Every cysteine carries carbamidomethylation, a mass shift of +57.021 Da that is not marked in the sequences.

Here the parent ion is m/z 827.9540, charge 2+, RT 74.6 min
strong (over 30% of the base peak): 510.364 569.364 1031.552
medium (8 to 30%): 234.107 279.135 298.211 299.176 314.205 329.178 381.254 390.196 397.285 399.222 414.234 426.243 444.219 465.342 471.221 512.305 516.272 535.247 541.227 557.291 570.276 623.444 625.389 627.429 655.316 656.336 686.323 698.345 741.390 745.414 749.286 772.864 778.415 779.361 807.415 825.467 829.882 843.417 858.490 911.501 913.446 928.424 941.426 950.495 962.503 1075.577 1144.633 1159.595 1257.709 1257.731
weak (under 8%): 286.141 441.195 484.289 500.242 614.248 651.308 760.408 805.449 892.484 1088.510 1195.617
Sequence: LDQVNQVIGIDLLSQ
ID confidence: fairly confident, 90%
Elemental formula: C72H123N19O25; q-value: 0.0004; Order not shown by the fragments: L1-Q6, G9-D11, S14-Q15
Fragment matches: 234.107 [y2], 329.178 [a3], 557.291 [y5-H2O], 698.345 [b6], 745.414 [y7], 858.490 [y8], 892.484 [b8-H2O], 950.495 [b9-NH3], 1195.617 [b11]

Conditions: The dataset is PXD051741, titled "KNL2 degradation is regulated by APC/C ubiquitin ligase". The sample derives from Arabidopsis thaliana. Recorded for this sample: extract: IgG bead affinity purification, in-gel tryptic digest. Digestion was done with trypsin. Acquisition instrument: maXis.